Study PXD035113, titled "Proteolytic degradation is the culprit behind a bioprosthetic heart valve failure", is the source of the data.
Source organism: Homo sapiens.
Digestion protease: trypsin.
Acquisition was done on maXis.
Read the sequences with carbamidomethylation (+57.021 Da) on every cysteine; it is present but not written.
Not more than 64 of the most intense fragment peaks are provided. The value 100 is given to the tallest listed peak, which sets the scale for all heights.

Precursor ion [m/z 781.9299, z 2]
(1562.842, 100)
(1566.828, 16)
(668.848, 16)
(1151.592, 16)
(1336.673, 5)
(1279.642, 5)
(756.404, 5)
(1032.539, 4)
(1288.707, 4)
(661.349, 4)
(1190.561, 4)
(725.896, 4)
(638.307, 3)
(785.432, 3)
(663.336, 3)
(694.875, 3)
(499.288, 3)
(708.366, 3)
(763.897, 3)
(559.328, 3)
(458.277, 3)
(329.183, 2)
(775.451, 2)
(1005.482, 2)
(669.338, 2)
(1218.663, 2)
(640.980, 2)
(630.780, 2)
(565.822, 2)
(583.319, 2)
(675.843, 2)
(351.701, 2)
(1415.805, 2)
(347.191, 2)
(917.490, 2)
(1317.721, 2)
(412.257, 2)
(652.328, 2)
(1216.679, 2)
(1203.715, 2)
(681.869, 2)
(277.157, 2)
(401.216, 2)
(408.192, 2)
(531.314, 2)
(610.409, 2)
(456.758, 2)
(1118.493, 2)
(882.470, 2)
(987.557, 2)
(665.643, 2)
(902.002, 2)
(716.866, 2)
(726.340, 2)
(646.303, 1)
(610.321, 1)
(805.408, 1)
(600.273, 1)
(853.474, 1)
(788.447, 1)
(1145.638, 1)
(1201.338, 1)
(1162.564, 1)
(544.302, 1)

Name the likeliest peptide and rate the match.
LLGQFSEKELAAEK
Posterior probability: 0.90

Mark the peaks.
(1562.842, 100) prec
(1566.828, 16) n/a
(668.848, 16) y12^2+
(1151.592, 16) y10
(1336.673, 5) y12
(1279.642, 5) y11
(756.404, 5) n/a
(1032.539, 4) b9
(1288.707, 4) n/a
(661.349, 4) n/a
(1190.561, 4) n/a
(725.896, 4) n/a
(638.307, 3) n/a
(785.432, 3) n/a
(663.336, 3) n/a
(694.875, 3) n/a
(499.288, 3) n/a
(708.366, 3) n/a
(763.897, 3) n/a
(559.328, 3) b5
(458.277, 3) n/a
(329.183, 2) y3-H2O
(775.451, 2) n/a
(1005.482, 2) n/a
(669.338, 2) n/a
(1218.663, 2) n/a
(640.980, 2) n/a
(630.780, 2) n/a
(565.822, 2) n/a
(583.319, 2) n/a
(675.843, 2) n/a
(351.701, 2) n/a
(1415.805, 2) n/a
(347.191, 2) y3
(917.490, 2) y8
(1317.721, 2) n/a
(412.257, 2) b4
(652.328, 2) n/a
(1216.679, 2) b11
(1203.715, 2) n/a
(681.869, 2) n/a
(277.157, 2) n/a
(401.216, 2) n/a
(408.192, 2) n/a
(531.314, 2) y5
(610.409, 2) n/a
(456.758, 2) n/a
(1118.493, 2) n/a
(882.470, 2) n/a
(987.557, 2) n/a
(665.643, 2) n/a
(902.002, 2) n/a
(716.866, 2) y13-NH3^2+
(726.340, 2) n/a
(646.303, 1) n/a
(610.321, 1) n/a
(805.408, 1) n/a
(600.273, 1) n/a
(853.474, 1) n/a
(788.447, 1) y7
(1145.638, 1) b10
(1201.338, 1) n/a
(1162.564, 1) n/a
(544.302, 1) n/a